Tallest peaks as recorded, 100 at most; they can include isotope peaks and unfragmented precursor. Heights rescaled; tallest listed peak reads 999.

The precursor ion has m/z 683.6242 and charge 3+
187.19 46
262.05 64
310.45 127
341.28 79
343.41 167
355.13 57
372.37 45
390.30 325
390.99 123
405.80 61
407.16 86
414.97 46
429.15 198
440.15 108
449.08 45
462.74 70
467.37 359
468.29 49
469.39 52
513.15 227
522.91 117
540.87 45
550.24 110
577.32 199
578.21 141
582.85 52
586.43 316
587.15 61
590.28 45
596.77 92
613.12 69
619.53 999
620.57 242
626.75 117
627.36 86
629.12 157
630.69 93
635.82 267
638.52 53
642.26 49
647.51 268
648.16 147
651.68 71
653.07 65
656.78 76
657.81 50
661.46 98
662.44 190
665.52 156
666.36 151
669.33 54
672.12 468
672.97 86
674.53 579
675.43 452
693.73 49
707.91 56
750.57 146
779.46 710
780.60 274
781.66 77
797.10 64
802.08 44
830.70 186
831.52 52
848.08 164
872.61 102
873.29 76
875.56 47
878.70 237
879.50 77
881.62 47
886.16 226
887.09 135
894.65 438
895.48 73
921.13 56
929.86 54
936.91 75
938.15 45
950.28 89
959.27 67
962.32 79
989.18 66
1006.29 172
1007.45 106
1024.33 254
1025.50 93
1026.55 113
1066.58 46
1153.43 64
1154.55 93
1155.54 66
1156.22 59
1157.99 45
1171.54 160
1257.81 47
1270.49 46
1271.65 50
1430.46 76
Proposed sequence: C(cam)TEC(cam)NQC(cam)AFVC(cam)PPHIR 99%
Modifications: carbamidomethylation on C1, carbamidomethylation on C4, carbamidomethylation on C7 and carbamidomethylation on C11 | Share of listed intensity explained: 41% | Bond coverage: 9 of 15
Peak annotations:
mz,ion
619.53,y5
779.46,y6
894.65,y14++
390.30,y6++
586.43,b9++
780.60,y6 M+1
635.82,b10++
1024.33,b8
620.57,y5 M+1
878.70,y7
513.15,b8++ or y8++
577.32,b9-H2O++
1171.54,b9
629.12,y10++
665.52,b5
310.45,y5++
440.15,y7++
872.61,b14-H2O++
630.69,y15+++
1025.50,b8 M+1
596.77,y14+++
881.62,b14++
1270.49,b10

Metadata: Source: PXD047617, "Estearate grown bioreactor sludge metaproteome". Sample conditions: organism: bioreactor sludge metagenome; material: anaerobic bioreactor sludge; extract: SDS-PAGE gel fraction, trypsin digest; method: nanoLC-MS/MS, LTQ-Orbitrap. Digestion was done with trypsin. Fragmentation was done with CID. Low-resolution MS/MS; allow 0.5 m/z on fragment masses.